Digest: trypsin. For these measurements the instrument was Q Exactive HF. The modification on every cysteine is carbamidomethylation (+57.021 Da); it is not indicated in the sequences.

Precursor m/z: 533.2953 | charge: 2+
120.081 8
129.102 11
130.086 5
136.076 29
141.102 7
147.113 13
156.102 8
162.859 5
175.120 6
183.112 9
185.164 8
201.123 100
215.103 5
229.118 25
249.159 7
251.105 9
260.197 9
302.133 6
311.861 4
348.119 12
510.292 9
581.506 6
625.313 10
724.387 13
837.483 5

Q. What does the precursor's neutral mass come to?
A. The value is 1064.576 Da, the product of (m/z − 1.00728) and 2.

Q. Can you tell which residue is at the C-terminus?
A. It is lysine (K).

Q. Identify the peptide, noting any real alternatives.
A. DLLVDSYLK
P(correct): 99%
Lower-ranked matches: none

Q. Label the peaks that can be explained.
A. 147.113 (y1) | 260.197 (y2) | 510.292 (y4) | 625.313 (y5) | 724.387 (y6) | 229.118 (b2) | 129.102 (y1-H2O) | 130.086 (y1-NH3) | 201.123 (a2) | 215.103 (internal VD) | 251.105 (internal SY) | 302.133 (internal VDS) | 136.076 (Y immonium)

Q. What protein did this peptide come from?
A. Protein HflC (hflC, B4F269, Proteus mirabilis), residues 86 to 94.

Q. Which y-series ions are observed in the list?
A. y1, y2, y4, y5 and y6.

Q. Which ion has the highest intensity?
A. Peak at m/z 201.123, assigned a2: the first 2 residues (DL), charge 1+, minus CO.